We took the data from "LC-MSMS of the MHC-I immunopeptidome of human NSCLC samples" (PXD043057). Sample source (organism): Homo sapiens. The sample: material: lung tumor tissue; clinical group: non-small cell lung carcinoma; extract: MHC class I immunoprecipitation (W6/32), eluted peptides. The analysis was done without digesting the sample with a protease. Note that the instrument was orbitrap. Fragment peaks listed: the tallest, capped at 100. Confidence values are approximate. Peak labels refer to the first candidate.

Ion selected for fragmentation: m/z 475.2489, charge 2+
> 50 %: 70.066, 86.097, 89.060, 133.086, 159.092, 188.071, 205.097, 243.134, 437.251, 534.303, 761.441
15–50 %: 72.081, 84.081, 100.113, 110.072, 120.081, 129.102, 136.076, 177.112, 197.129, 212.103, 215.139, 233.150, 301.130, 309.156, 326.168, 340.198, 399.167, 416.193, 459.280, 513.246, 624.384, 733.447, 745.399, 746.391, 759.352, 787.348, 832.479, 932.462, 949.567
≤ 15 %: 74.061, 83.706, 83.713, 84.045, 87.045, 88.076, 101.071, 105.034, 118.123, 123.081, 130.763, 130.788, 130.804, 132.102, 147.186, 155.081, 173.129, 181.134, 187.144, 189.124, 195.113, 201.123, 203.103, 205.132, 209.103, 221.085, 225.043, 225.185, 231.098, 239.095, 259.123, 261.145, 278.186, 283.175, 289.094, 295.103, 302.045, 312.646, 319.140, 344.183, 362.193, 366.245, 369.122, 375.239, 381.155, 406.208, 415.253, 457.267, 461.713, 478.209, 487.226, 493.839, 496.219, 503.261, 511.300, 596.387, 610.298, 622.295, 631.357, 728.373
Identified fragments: 70.066 -> imm(P), 84.081 -> imm(K-NH3), 159.092 -> imm(W), 205.097 -> y1, 212.103 -> int. GGP, 301.130 -> y2-H2O, 309.156 -> int. PPN, 319.140 -> y2, 340.198 -> b4, 399.167 -> y3-NH3, 406.208 -> int. PPPN, 416.193 -> y3, 437.251 -> b5, 496.219 -> y4-NH3, 503.261 -> int. PPPPN, 513.246 -> y4, 534.303 -> b6, 610.298 -> y5, 631.357 -> b7, 728.373 -> b8-NH3, 745.399 -> b8
Leading candidate: KGGPPPPNW
Confidence in the match: 0.98
Modified residues: none
Molecular formula: C45H64N12O11
Calculated monoisotopic mass: 948.4818 Da
Share of listed intensity explained: 31%
Bonds covered: 5 of 8
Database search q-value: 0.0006
From protein: Catenin delta-1 (CTNND1, O60716)
Order not fixed by the main ion series: K1-P4